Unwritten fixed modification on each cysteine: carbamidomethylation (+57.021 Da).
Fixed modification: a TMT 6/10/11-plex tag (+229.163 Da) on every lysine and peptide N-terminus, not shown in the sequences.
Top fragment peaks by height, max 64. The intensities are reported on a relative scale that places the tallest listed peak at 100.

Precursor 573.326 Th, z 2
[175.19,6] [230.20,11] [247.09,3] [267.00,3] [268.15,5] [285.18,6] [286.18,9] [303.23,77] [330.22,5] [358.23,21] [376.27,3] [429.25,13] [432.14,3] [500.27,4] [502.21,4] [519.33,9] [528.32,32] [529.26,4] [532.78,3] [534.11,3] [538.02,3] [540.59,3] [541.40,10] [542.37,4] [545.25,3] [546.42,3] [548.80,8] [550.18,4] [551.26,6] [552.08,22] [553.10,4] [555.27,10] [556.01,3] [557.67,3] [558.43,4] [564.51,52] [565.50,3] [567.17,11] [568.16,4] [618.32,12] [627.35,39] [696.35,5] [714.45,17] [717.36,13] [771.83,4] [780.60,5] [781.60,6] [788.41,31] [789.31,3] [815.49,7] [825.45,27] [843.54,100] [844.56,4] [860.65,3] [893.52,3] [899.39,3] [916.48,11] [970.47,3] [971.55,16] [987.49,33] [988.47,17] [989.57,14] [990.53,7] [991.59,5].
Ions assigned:
b_6	843.54
y_2	303.23
precursor-H2O^2	564.51
b_4	627.35
b_3	528.32
y_7	788.41
b_6-H2O	825.45
b_1	358.23
b_5	714.45
b_7	971.55
y_6	717.36
b_2	429.25
y_5	618.32
y_2-NH3	286.18
y_4	519.33
a_6	815.49
y_1	175.19
y_2-H2O	285.18
b_5-H2O	696.35
a_1	330.22
b_3 iso1	529.26
b_6 iso1	844.56
y_4-NH3	502.21
a_3	500.27
y_7 iso1	789.31
y_3	432.14
Potential peptides:
  QAVVSEQR [0.99]
Molecular formula: C45[13C]4H85N14[15N]O16; Matched intensity: 67%; Bonds covered: 7 of 7; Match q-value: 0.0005; Precursor neutral mass: 1144.637 Da

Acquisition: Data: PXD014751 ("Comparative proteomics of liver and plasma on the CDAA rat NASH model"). organism=Rattus norvegicus. Sample details: strain: Han Wistar (RjHan:WI); time: 12 weeks on diet; diet: CDAA and CSAA animals mixed in one TMT plex. Proteins were proteolysed with trypsin. Note that the data were acquired on Orbitrap Fusion Lumos with CID fragmentation. MS2 resolution: low (0.5 m/z tolerance).